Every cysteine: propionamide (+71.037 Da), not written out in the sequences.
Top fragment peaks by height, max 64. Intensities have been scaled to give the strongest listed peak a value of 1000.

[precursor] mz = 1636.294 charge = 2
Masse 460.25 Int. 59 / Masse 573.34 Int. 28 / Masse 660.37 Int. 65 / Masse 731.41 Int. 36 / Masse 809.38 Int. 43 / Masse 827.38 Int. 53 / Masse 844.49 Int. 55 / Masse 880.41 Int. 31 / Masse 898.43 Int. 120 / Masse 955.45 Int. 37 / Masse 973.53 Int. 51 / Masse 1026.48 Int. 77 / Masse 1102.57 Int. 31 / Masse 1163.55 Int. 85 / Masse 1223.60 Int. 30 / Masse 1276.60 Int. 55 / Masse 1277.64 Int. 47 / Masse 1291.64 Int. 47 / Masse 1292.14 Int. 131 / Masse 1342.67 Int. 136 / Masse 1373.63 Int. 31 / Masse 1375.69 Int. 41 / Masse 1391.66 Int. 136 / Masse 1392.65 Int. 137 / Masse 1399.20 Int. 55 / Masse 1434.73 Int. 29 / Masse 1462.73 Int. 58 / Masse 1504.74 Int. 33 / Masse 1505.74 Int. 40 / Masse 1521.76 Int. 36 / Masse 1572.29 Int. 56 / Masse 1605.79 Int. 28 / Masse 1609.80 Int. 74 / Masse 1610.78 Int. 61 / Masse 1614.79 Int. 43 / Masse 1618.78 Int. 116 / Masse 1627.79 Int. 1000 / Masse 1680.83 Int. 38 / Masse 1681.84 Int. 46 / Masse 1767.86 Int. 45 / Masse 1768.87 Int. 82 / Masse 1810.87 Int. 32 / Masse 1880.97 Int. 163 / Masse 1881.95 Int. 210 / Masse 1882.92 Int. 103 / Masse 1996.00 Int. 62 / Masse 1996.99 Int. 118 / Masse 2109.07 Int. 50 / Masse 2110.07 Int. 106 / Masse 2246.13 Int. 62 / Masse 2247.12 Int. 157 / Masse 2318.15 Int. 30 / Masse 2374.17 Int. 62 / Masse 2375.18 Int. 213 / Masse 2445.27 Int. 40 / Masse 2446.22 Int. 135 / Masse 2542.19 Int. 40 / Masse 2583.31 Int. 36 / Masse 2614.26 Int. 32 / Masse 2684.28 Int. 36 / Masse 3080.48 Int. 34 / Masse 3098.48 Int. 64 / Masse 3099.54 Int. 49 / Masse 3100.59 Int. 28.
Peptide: ETSSALTHAGAHLDLSAFSSWEELASLGLDR
Certainty: 99%
Backbone bonds with an ion: 20 of 30
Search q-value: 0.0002
From protein: Splicing factor 3A subunit 3 (SF3A3, Q12874)
Residues: 232-262
Taxon: Homo sapiens
Interpreted peaks:
ion	m/z
y4	460.25
y5	573.34
y6	660.37
y7	731.41
y8	844.49
y9	973.53
y10	1102.57
y12	1375.69
y13	1462.73
y14	1609.80
y15	1680.83
y16	1767.86
y17	1880.97
y18	1996.00
y19	2109.07
y20	2246.13
y22	2374.17
y24^2	1291.64
b8	827.38
b9	898.43
b10	955.45
b11	1026.48
b12	1163.55
b14	1391.66
b15	1504.74
b8-H2O	809.38
b9-H2O	880.41
b14-H2O	1373.63
precursor-NH3^2	1627.79
y24^2 iso1	1292.14
b14 iso1	1392.65
b15 iso1	1505.74
y15 iso1	1681.84
y16 iso1	1768.87
y18 iso1	1996.99
y19 iso1	2110.07
y20 iso1	2247.12

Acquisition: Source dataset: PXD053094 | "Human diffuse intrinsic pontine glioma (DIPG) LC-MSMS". Organism(s): Homo sapiens. Conditions of this sample: material: anti-Flag immunoprecipitate from whole-cell lysate; extract: Flag affinity pull-down, SDS-PAGE gel bands. Protease: trypsin. Which instrument and fragmentation? Q Exactive HF and HCD.